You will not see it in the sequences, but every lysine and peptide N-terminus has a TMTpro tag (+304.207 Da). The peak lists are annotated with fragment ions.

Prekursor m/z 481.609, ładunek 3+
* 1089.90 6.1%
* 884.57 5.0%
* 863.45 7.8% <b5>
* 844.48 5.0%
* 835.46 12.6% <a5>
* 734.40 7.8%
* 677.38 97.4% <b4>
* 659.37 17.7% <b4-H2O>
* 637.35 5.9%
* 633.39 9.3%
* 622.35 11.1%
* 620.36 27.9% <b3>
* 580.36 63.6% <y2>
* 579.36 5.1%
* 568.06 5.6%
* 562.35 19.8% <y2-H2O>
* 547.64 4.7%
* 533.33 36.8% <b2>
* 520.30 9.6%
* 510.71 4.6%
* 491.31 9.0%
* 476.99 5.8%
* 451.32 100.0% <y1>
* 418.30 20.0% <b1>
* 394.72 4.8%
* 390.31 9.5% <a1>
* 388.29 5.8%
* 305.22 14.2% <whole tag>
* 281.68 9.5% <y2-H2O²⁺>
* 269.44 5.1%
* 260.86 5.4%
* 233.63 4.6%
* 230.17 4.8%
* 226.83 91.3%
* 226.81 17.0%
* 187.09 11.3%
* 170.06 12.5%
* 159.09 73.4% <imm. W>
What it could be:
- IDSGWEK: 99%
Modifications: only the fixed ones
Molecular formula: C53[13C]14H105N11[15N]4O19
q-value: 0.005
Taxon: Bdellovibrio bacteriovorus
Neutral mass: 1441.805 Da

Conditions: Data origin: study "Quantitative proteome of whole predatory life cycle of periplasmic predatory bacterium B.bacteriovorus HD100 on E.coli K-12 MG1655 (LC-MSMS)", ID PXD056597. The analysed material came from Bdellovibrio bacteriovorus HD100. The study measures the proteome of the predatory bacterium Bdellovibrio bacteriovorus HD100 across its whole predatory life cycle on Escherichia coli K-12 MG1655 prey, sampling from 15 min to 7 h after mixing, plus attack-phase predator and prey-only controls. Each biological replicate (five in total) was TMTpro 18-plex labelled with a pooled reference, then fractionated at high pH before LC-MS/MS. Proteins were cut into peptides with trypsin. The spectra were recorded on Orbitrap Fusion Lumos.